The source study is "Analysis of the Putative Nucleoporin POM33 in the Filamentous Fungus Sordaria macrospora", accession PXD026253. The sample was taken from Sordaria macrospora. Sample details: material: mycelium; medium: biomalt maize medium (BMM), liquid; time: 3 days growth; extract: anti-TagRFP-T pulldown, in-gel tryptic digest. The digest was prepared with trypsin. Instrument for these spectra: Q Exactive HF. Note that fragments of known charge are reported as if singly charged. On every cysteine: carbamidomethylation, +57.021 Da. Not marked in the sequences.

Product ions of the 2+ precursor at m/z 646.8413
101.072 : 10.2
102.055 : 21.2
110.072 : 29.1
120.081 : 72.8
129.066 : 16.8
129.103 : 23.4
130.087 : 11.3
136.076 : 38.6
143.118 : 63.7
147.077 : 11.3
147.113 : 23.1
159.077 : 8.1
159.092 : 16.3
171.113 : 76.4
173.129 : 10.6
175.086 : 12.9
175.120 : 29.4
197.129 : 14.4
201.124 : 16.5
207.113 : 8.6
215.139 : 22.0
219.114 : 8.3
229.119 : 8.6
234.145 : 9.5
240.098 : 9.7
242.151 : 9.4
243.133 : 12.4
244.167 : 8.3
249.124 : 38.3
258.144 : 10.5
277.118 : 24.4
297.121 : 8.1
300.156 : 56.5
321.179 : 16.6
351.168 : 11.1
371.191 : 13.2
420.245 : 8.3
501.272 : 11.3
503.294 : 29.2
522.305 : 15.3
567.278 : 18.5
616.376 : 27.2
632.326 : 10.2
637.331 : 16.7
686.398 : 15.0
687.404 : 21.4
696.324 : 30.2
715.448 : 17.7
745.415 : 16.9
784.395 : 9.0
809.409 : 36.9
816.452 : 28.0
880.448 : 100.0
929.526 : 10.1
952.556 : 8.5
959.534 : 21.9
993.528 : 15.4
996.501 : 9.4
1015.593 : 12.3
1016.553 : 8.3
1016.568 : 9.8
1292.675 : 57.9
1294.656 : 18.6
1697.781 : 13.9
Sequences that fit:
1. GLEIALEM(+15.99)VSSK, almost certain
Mods: oxidation on M8 | Molecular formula: C55H97N13O20S | Backbone bonds with an ion: 10 of 11 | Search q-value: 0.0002 | Protein: Coatomer subunit beta (SMACR_07343, A0A8S8ZH61) | Precursor neutral mass: 1291.668 Da | Order not shown by the fragments: G1-L2
Peak annotations: y8 880.448 | b2 171.113 | a2 143.118 | parent 1292.675 | b3 300.156 | y7 809.409 | y6 696.324 | y8-CH4SO 816.452 | y1-H2O 129.103 | y1 147.113 | imm E 102.055 | y5 567.278 | y7-CH4SO 745.415 | y3 321.179 | y9 993.528 | y1-NH3 130.087 | y6-CH4SO 632.326 | y9-CH4SO 929.526 | y2 234.145 | y4 420.245